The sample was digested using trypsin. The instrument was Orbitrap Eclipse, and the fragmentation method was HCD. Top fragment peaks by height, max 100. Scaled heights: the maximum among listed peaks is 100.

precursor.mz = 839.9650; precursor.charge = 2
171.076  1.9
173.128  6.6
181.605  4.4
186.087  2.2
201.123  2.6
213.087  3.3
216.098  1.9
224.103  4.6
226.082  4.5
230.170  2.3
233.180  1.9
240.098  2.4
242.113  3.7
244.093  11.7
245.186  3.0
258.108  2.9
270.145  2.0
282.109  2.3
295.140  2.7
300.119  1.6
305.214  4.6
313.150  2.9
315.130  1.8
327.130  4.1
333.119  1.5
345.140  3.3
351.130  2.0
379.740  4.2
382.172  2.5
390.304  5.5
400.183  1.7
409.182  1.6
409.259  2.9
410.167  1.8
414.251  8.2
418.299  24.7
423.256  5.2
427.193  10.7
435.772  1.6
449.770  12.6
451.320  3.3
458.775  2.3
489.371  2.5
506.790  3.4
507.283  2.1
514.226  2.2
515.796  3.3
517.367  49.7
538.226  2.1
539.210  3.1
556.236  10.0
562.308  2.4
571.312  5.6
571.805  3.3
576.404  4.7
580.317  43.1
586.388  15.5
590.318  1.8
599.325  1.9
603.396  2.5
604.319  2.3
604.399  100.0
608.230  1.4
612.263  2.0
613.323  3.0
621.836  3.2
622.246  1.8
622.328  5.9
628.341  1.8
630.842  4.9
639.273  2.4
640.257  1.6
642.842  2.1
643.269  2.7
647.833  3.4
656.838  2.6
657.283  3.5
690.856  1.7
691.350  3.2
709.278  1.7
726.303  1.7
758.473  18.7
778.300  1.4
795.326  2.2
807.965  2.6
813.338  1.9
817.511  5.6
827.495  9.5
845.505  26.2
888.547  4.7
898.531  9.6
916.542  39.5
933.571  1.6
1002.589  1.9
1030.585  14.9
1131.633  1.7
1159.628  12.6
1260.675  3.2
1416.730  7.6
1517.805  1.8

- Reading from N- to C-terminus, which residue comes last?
  L/I, that is, leucine or isoleucine.

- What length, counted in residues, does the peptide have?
  14 amino acid residues.

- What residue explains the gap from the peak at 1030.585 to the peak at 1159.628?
  The separation is 129.043, consistent with glutamate (E) at residue mass 129.043.

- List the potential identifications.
  [+304.2071]-LVSPGSANETSSIL
Est. probability: 0.99
Next best: none close

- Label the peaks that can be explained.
  internal-SI-CO at 173.128, internal-AN at 186.087, internal-SI at 201.123, internal-GSA at 216.098, internal-SPG-H2O at 224.103, internal-NE-H2O at 226.082, internal-SPG at 242.113, internal-NE at 244.093, y2 at 245.186, intact tag at 305.214, internal-PGSA at 313.150, internal-ANE at 315.130, internal-NET-H2O at 327.130, internal-NET at 345.140, a1 at 390.304, b1 at 418.299, internal-PGSAN at 427.193, a2 at 489.371, b2 at 517.367, internal-PGSANE at 556.236, a3 at 576.404, b3-H2O at 586.388, b3 at 604.399, b5 at 758.473, a6 at 817.511, b6-H2O at 827.495, b6 at 845.505, a7 at 888.547, b7-H2O at 898.531, b7 at 916.542, a8 at 1002.589, b8 at 1030.585, a9 at 1131.633, b9 at 1159.628, b10 at 1260.675, b12-H2O at 1416.730

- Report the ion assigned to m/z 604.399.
  At m/z 604.399 the ion is b3, which denotes the first 3 residues (LVS), charge 1+.